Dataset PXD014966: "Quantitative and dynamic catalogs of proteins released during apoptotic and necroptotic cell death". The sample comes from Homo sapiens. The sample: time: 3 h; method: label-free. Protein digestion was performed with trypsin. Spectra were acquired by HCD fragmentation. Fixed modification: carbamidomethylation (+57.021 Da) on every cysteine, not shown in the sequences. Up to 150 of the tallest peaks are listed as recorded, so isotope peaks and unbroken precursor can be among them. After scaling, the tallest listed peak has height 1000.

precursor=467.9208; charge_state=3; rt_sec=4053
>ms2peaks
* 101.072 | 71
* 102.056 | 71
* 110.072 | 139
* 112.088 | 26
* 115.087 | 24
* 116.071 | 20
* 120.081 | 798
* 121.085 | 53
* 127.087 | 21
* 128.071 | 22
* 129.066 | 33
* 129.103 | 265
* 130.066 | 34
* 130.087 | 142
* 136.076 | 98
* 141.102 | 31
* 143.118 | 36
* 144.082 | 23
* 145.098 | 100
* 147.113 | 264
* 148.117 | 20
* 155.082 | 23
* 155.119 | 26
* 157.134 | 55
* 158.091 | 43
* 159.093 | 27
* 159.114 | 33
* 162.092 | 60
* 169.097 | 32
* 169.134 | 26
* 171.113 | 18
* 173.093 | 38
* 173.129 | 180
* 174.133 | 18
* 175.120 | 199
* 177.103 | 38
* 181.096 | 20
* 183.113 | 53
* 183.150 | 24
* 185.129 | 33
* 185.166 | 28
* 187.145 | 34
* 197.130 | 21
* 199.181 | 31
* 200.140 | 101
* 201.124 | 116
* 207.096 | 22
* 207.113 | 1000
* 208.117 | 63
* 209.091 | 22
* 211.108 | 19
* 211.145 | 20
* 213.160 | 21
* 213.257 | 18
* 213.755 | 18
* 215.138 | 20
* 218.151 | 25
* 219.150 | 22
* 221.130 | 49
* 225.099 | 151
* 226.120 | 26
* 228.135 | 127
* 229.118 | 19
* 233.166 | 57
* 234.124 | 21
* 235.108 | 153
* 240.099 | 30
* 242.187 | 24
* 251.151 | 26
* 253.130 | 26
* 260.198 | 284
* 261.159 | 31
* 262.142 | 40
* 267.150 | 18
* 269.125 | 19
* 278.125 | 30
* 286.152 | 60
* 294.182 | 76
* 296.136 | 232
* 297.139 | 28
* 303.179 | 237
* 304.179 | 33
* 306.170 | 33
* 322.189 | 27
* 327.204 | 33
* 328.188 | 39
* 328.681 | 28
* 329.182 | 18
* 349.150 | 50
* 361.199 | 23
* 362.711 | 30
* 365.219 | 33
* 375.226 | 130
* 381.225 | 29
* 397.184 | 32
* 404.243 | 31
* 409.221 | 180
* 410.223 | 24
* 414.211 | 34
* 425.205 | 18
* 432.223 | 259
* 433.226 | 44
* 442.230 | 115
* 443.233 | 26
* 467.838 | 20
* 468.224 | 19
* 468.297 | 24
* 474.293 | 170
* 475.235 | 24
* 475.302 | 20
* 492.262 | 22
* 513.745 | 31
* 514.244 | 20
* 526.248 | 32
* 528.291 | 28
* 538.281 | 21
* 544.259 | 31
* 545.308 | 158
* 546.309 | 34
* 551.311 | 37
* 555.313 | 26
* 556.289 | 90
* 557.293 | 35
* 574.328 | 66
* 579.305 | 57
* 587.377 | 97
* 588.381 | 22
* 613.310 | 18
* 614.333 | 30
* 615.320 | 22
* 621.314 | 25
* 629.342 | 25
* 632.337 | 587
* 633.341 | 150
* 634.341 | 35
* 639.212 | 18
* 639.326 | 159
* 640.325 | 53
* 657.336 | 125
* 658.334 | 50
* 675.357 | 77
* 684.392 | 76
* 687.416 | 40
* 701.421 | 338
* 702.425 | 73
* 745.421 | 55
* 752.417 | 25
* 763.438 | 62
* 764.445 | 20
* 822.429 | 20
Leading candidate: SHAIFTISLEQR
ID confidence: weak
Competing matches: SHAIFTISIEQR (weak)
Neutral mass: 1400.741 Da
Labelled peaks for the first candidate:
Imm-Q 101.072
Imm-E 102.056
Imm-H 110.072
Imm-R-NH3 112.088
Imm-F 120.081
Imm-F isotope 121.085
y1-NH3 158.091
y1 175.120
b2 225.099
b3-H2O 278.125
y2-NH3 286.152
b3 296.136
b3 isotope 297.139
y2 303.179
y2 isotope 304.179
internal HAI 322.189
a4 381.225
b4 409.221
b4 isotope 410.223
y3-H2O 414.211
y3 432.223
y3 isotope 433.226
a5 528.291
b5-H2O 538.281
y4 545.308
y4 isotope 546.309
b5 556.289
b5 isotope 557.293
a6 629.342
y5 632.337
y5 isotope 633.341
y5 2nd isotope 634.341
b6-H2O 639.326
b6-H2O isotope 640.325
b6 657.336
b6 isotope 658.334
y6 745.421
b7-H2O 752.417